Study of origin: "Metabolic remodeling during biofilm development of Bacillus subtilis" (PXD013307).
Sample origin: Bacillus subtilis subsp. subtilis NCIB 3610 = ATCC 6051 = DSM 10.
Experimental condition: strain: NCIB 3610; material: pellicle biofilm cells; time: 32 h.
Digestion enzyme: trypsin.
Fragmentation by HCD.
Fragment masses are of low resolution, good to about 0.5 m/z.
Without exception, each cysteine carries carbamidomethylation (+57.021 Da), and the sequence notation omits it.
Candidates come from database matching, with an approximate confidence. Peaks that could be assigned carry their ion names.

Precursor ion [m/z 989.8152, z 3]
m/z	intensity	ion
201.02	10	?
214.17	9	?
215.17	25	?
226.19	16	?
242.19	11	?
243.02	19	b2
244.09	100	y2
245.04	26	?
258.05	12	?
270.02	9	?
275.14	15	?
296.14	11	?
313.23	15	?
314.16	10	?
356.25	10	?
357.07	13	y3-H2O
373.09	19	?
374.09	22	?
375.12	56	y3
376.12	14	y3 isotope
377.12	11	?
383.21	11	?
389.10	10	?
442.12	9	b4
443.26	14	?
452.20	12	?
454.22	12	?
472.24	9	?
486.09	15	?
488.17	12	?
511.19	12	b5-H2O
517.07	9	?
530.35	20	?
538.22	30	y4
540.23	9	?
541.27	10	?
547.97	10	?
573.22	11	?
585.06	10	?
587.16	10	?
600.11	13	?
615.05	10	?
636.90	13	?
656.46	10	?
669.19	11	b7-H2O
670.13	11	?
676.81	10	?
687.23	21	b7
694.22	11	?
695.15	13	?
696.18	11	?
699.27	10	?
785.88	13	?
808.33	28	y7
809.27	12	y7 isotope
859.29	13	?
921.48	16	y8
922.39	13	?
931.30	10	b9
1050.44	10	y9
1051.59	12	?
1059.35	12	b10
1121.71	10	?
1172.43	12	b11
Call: EIAQSASPFQLVNCVSDAELGNVYMPK
Probability: 0.99
Lower-ranked matches: none
Elemental formula: C129H203N33O43S2
Calculated monoisotopic mass: 2966.4154 Da
Error: +2.8 ppm
Matched intensity: 40%
From protein: Precorrin-2 dehydrogenase (sirC, O34813)
Protein positions: 86-112
Species: Bacillus subtilis
Precursor neutral mass: 2966.424 Da
Order not fixed by the main ion series: E1-I2, A3-Q4, S5-S7, P8-F9, V12-A18, G21-V23, P26-K27